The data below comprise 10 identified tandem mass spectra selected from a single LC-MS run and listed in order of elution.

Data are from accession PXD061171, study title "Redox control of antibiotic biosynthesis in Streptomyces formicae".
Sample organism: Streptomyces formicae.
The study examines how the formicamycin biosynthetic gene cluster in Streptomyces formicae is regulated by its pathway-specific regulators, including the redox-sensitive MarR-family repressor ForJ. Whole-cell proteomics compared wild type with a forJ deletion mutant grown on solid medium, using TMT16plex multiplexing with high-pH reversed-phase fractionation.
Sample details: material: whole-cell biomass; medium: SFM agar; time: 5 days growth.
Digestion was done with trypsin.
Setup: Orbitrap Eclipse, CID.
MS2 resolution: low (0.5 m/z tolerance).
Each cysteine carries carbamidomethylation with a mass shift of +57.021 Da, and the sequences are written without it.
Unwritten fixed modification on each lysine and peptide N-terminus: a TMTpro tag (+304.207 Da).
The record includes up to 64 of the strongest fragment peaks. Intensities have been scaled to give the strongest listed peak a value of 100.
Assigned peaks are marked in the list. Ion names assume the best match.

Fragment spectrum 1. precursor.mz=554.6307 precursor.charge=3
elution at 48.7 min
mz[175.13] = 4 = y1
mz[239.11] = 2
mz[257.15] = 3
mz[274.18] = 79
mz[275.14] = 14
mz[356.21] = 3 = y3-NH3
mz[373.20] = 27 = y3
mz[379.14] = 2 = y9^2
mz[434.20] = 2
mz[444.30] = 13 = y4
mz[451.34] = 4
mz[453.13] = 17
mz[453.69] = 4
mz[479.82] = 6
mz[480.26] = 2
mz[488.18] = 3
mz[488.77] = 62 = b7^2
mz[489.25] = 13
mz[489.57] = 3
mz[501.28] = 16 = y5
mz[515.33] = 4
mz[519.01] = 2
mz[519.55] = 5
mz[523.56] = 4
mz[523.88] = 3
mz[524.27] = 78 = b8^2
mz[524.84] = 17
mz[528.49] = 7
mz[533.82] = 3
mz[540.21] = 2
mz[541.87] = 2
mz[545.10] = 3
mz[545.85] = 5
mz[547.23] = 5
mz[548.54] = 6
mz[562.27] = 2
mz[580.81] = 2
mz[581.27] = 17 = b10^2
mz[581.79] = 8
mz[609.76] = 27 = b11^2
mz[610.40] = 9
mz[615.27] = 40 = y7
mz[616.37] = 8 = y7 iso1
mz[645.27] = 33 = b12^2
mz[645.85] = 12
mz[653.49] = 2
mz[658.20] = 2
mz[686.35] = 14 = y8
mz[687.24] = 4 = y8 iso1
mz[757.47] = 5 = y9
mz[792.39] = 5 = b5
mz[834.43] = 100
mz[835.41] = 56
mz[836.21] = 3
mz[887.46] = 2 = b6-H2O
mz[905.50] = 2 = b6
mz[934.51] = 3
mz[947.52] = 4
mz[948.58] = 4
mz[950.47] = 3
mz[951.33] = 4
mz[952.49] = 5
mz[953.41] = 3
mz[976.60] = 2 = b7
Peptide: TAAEDLAAGGGAPTR 0.90
Matched intensity: 45%; Bond coverage: 8 of 14; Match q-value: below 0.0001; Source protein: Xaa-Pro aminopeptidase (KY5_7929, A0A291QN39); Order taken from the database: T1-D5, P13-T14

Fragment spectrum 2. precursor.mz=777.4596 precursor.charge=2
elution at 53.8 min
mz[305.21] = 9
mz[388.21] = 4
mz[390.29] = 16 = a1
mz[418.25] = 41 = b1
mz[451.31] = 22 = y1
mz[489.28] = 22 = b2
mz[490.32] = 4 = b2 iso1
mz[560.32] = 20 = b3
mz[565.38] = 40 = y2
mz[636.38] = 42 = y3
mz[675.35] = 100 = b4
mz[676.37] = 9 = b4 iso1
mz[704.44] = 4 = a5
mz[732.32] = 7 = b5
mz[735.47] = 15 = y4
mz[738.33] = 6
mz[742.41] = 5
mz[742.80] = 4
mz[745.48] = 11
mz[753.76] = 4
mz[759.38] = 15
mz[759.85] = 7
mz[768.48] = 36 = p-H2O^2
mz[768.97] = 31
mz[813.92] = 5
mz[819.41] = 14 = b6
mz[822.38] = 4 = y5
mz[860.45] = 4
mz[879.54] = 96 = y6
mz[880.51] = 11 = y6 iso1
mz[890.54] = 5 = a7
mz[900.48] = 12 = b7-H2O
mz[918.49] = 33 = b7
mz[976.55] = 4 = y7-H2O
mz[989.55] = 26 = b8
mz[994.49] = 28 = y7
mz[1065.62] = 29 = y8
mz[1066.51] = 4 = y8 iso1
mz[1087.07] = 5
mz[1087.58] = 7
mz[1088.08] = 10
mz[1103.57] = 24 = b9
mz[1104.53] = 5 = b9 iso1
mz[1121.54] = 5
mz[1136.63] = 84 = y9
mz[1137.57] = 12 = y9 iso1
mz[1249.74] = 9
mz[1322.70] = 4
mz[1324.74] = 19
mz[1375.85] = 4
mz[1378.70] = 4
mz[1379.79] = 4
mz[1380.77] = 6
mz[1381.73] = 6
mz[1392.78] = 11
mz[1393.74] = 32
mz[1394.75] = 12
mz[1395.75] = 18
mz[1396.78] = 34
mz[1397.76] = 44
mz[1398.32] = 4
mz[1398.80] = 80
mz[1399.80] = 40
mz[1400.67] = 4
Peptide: IAADGSVANK 0.99
Matched intensity: 62%; Bond coverage: 9 of 9; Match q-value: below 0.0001; Source protein: Methylthioribose-1-phosphate isomerase (mtnA, A0A291Q9K0); Order taken from the database: none

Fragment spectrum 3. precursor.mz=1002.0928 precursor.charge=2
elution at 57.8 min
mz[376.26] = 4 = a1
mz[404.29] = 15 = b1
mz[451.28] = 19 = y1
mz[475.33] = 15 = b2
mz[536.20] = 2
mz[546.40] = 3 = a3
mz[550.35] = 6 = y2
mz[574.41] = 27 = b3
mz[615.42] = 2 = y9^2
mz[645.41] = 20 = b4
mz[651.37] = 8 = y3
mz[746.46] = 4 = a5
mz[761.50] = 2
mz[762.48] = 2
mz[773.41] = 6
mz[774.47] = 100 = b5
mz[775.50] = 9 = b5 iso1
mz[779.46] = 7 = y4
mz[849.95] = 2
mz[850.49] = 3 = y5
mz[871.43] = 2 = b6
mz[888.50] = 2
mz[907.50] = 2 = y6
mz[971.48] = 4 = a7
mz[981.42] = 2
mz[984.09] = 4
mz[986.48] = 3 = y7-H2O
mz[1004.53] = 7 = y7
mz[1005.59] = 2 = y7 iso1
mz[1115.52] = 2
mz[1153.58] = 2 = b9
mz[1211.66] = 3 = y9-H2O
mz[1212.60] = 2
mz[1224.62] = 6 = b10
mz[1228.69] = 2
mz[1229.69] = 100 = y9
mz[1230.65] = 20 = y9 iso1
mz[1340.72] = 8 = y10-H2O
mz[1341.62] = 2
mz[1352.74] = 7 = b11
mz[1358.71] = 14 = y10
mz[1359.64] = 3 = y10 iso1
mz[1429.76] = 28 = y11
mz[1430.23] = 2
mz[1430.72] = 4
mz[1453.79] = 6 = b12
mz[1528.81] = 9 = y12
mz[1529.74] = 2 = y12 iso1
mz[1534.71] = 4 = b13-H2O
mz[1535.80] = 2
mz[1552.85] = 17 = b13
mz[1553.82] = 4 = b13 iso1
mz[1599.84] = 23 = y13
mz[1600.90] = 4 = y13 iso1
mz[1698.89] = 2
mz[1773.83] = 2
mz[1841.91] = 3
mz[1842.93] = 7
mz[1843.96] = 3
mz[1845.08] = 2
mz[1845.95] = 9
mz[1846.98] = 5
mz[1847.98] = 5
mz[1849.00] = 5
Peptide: VAVAEPQPGAQTVK 0.99
Matched intensity: 87%; Bond coverage: 13 of 13; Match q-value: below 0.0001; Source protein: Protein GrpE (grpE, A0A291QC18); Order taken from the database: none

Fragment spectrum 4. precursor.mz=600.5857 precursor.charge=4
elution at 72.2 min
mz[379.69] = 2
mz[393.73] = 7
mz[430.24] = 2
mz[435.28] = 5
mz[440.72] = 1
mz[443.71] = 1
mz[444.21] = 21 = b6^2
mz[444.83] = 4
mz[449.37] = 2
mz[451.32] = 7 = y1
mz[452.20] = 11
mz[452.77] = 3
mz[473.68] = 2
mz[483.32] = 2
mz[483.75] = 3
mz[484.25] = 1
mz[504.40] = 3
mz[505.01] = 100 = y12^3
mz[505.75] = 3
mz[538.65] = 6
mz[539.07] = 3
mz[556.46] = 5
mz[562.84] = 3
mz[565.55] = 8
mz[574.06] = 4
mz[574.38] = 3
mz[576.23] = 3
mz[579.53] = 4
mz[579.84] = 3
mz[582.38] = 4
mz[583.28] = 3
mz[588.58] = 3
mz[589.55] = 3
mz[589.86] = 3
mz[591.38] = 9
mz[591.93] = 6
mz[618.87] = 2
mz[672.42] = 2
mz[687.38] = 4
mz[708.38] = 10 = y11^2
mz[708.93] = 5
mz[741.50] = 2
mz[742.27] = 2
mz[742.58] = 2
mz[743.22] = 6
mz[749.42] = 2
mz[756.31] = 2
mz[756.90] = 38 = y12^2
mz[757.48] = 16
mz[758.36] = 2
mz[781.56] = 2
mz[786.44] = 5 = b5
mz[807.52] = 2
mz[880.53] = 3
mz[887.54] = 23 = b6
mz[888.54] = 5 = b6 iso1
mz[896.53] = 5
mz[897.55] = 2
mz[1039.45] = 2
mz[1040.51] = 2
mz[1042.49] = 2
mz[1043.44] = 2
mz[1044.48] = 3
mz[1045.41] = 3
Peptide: LGPDVTPPGFPSGEGHVK 0.90
Matched intensity: 51%; Bond coverage: 4 of 17; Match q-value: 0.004; Source protein: UDP-N-acetylenolpyruvoylglucosamine reductase (murB, A0A291QDK7); Order taken from the database: L1-V5, P8-V17

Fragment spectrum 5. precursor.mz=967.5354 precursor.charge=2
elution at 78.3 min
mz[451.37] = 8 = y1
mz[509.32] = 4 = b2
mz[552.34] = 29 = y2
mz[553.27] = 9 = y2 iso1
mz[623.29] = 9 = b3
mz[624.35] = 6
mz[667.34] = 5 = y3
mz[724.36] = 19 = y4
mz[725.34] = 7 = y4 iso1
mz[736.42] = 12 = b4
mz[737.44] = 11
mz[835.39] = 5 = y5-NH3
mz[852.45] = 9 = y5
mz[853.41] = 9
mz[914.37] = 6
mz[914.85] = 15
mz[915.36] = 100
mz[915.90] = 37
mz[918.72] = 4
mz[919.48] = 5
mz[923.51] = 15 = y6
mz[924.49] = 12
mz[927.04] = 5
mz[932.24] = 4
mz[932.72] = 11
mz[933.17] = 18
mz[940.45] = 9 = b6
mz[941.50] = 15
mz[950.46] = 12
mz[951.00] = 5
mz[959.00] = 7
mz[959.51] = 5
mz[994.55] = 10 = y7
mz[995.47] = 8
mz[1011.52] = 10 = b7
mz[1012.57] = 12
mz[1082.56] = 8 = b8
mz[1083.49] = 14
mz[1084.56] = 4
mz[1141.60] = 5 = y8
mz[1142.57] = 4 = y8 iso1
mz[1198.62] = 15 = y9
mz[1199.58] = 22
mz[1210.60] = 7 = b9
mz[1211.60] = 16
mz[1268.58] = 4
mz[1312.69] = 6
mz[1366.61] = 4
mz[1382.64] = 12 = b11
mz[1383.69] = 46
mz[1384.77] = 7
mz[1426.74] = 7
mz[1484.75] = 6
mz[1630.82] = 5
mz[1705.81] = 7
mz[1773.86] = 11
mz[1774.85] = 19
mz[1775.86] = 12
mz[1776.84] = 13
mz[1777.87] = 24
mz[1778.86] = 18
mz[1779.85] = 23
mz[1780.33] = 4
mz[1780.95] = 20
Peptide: GFNLGFAAQGDTK 0.99
Matched intensity: 26%; Bond coverage: 11 of 12; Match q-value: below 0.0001; Order taken from the database: G1-F2

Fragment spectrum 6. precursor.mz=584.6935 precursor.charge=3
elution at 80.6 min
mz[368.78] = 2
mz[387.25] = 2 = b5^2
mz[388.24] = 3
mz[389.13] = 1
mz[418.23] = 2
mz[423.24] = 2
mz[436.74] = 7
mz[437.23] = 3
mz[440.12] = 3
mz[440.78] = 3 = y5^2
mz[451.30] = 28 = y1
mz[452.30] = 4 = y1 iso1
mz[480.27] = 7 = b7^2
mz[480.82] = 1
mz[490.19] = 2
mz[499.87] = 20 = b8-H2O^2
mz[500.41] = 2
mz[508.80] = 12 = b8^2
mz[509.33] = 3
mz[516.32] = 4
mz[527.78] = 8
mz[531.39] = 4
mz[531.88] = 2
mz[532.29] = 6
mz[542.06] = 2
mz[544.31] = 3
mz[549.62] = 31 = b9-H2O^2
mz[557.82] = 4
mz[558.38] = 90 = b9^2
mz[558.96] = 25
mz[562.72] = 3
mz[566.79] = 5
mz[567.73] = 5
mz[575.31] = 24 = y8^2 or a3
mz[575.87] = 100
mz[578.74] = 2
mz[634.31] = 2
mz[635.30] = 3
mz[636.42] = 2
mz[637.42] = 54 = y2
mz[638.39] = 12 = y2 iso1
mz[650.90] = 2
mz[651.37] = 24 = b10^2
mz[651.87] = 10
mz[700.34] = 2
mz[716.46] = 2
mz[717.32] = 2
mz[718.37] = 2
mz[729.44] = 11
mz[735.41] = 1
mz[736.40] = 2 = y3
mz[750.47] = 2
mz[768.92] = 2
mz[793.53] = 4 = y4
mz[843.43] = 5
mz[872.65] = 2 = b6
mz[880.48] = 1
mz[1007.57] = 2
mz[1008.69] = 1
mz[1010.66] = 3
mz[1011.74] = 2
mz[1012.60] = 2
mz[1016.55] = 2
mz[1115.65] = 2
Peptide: AQVLGVSGVWK 0.99
Matched intensity: 55%; Bond coverage: 6 of 10; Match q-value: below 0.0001; Source protein: Circadian input-output histidine kinase CikA (KY5_2675, A0A291Q895); Order taken from the database: A1-G5

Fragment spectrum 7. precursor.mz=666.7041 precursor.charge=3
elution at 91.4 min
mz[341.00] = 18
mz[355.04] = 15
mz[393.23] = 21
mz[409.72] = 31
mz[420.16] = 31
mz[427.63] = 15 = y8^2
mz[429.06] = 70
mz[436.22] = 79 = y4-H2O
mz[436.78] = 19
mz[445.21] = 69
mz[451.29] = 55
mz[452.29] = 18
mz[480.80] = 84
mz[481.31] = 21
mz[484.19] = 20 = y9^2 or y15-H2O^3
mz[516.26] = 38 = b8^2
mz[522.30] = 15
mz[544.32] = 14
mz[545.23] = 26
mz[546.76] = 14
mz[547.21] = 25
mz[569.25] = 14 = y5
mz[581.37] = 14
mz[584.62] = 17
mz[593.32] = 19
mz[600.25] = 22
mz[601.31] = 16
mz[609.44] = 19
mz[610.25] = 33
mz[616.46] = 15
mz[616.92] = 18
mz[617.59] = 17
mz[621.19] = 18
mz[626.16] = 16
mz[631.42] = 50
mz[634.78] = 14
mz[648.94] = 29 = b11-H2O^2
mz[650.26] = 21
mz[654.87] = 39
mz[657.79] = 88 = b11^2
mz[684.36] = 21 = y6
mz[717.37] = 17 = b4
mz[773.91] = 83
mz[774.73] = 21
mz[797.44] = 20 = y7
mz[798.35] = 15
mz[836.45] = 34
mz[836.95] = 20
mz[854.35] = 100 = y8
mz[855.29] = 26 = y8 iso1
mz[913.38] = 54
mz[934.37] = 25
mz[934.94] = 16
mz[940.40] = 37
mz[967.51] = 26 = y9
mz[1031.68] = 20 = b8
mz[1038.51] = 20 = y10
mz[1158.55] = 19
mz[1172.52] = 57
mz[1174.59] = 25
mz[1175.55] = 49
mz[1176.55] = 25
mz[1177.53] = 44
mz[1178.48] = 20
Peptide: IIADTAAALGLDDHAAR 0.90
Matched intensity: 27%; Bond coverage: 7 of 16; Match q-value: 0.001; Source protein: Chalcone synthase (KY5_0338, A0A291Q1I8); Order taken from the database: I1-D4, T5-A7, D13-R17

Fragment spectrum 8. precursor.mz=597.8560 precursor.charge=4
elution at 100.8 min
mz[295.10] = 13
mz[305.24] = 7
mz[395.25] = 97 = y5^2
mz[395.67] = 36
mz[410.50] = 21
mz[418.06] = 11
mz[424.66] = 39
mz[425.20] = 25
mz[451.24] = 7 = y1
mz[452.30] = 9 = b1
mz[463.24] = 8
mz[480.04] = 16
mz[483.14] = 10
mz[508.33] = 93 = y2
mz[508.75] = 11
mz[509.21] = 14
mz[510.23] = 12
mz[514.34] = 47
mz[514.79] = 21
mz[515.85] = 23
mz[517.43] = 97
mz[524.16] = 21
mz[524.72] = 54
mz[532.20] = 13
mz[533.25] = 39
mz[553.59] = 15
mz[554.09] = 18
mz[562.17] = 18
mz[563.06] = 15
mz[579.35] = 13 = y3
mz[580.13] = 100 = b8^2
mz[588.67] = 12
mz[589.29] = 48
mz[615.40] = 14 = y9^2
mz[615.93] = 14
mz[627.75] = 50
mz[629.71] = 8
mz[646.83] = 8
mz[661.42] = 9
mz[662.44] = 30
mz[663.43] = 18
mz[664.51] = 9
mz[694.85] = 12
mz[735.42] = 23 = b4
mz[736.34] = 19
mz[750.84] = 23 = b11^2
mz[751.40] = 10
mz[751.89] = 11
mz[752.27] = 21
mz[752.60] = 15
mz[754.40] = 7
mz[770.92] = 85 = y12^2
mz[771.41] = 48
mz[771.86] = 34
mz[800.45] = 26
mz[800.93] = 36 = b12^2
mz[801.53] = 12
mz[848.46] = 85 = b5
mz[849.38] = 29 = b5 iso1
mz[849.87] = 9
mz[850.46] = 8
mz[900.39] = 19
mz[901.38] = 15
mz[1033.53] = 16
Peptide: FEPGIPVDVELVPLAGK 0.99
Matched intensity: 36%; Bond coverage: 9 of 16; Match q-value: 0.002; Source protein: Urease subunit beta (ureB, A0A291Q1B3); Order taken from the database: E2-G4, P6-D8, V9-L11, P13-L14

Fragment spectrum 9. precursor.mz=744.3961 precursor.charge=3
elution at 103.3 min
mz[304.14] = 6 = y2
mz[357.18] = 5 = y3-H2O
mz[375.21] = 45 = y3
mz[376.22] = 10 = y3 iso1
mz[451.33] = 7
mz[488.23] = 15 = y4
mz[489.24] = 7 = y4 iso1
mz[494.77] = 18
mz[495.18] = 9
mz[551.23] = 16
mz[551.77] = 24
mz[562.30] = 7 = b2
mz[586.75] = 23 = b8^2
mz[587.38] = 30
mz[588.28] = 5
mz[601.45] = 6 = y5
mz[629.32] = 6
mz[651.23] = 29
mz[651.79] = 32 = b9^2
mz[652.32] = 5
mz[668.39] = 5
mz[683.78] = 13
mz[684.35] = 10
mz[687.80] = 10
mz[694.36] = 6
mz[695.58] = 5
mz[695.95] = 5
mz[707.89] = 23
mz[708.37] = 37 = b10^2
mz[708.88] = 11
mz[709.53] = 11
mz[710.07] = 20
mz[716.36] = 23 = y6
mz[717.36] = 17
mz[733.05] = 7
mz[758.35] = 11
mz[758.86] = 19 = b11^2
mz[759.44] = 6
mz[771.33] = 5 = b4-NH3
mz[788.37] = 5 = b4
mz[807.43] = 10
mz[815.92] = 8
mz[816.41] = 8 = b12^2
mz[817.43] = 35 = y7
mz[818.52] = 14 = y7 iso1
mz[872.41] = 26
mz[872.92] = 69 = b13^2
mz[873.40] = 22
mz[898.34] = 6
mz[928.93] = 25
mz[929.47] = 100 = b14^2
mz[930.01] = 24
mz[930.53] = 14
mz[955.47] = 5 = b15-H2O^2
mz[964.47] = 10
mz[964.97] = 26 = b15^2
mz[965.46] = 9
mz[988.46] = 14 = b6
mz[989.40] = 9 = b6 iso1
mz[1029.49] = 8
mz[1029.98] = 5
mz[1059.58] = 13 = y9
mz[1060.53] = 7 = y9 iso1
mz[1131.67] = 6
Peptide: EQPEAELAELTDLLAER 0.90
Matched intensity: 53%; Bond coverage: 11 of 16; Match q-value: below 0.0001; Source protein: Nodulin 21-related protein (KY5_1738c, A0A291Q5H7); Order taken from the database: E1-Q2, P3-E4, A5-E6, L7-A8, E16-R17

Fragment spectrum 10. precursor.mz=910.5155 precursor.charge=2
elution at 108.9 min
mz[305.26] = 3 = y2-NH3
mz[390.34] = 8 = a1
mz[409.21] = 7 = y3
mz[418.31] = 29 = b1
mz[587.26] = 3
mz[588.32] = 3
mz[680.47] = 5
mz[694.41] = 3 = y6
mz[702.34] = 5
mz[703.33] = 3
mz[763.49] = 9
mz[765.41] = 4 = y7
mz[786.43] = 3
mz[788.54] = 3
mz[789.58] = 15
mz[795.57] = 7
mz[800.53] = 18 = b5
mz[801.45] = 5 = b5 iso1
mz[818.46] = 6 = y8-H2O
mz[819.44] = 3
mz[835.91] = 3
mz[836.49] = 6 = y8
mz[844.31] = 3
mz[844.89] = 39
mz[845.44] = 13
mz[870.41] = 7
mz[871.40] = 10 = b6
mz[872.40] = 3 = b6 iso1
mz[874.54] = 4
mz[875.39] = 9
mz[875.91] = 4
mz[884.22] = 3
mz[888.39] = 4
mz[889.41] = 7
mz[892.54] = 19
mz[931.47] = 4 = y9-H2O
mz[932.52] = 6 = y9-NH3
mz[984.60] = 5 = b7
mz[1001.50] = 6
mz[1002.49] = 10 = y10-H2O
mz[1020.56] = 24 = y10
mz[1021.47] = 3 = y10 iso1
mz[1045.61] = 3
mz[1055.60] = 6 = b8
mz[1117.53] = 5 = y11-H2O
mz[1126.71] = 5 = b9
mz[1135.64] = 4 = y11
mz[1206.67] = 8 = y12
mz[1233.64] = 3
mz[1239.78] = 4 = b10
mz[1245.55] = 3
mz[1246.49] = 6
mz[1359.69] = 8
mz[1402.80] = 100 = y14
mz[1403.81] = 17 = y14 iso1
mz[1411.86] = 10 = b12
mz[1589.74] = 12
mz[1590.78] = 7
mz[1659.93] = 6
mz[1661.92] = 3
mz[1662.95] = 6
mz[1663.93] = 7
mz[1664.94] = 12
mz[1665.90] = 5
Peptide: LPVADALAALGDSFR 0.99
Matched intensity: 54%; Bond coverage: 10 of 14; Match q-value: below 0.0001; Source protein: HTH domain of SpoOJ/ParA/ParB/repB family protein (KY5_1692, A0A291Q4K7); Order taken from the database: P2-V3, G11-D12, S13-R15